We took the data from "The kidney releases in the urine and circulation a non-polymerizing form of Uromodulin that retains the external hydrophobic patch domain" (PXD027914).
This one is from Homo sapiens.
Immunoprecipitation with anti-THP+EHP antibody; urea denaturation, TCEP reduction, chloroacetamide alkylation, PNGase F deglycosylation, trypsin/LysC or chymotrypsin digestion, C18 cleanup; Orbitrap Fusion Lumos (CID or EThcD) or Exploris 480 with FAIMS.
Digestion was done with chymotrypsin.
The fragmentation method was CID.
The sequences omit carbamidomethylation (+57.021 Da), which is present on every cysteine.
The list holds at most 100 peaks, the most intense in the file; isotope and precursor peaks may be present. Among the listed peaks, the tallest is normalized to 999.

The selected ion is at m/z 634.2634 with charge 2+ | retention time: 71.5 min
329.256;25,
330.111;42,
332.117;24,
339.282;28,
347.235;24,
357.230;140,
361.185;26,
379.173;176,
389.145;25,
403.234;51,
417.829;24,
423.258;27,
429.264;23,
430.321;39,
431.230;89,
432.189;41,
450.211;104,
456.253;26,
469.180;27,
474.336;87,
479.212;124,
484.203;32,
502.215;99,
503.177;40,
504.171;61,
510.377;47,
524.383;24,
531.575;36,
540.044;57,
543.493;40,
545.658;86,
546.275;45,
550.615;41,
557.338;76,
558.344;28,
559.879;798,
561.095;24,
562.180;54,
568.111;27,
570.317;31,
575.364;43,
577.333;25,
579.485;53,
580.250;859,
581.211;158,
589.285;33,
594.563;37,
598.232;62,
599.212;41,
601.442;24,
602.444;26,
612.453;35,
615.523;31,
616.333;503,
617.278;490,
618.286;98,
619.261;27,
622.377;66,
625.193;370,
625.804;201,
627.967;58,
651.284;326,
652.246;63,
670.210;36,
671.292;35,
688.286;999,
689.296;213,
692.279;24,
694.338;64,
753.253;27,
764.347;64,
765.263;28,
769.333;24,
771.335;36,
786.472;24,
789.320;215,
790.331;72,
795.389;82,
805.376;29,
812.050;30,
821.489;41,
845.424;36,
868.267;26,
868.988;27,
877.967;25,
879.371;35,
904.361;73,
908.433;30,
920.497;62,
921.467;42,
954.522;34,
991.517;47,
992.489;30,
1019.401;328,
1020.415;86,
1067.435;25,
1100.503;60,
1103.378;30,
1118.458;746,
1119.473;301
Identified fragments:
* 389.15 = b3+
* 504.17 = b4+
* 617.28 = b5+
* 618.29 = b5+ isotope
* 651.28 = y6+
* 671.29 = b6-NH3+
* 688.29 = b6+
* 689.30 = b6+ isotope
* 764.35 = y7+
* 771.34 = b7-H2O+
* 789.32 = b7+
* 790.33 = b7+ isotope
* 879.37 = y8+
* 904.36 = b8+
* 1019.40 = b9+
* 1020.42 = b9+ isotope
* 1118.46 = b10+
* 1119.47 = b10+ isotope
Proposed peptide: MQEDLATDDVM (0.99)
Modifications: none; Molecular formula: C50H82N12O22S2; Precursor error: +1.1 ppm; Explained intensity: 40%; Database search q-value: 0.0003; Precursor neutral mass: 1266.512 Da; Order not shown by the fragments: M1-E3